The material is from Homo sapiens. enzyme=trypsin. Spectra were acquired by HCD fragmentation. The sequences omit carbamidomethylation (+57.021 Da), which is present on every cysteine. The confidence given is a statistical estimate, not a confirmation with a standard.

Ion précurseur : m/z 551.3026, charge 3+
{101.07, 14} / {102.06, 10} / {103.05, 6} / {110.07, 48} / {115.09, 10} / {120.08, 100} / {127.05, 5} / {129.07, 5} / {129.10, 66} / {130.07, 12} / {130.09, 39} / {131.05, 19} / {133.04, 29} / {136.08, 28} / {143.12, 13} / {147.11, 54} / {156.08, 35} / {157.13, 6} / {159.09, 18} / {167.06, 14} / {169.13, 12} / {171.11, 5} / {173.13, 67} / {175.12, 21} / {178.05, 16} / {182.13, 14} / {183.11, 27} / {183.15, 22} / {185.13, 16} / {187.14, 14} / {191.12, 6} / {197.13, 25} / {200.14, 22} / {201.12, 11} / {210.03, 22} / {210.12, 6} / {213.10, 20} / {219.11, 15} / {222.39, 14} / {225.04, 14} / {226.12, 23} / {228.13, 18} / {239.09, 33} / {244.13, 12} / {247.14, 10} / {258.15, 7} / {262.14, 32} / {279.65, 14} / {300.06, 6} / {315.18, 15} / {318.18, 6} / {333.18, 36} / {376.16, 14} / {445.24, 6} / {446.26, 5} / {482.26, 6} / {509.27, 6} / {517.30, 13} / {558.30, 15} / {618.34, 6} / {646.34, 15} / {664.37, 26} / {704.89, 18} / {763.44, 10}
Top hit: (+43.01)-SLGTRPPHVFAIADK (secure)
Molecular formula: C74H118N22O21
Monoisotopic mass: 1650.8842 Da
Share of listed intensity explained: 45%
Species: Homo sapiens
Order taken from the database: G3-R5, P6-H8
Peaks accounted for: [(120.08, "Imm-F"), (129.10, "y1-H2O"), (147.11, "y1"), (110.07, "Imm-H"), (130.09, "y1-NH3"), (333.18, "y3"), (262.14, "y2"), (664.37, "y6"), (226.12, "b2-H2O"), (131.05, "b1"), (704.89, "y13++"), (558.30, "b5"), (315.18, "internal GTR"), (279.65, "b5++"), (517.30, "y5"), (244.13, "b2"), (763.44, "y7"), (445.24, "b8++"), (103.05, "a1"), (318.18, "internal VFA"), (446.26, "y4")]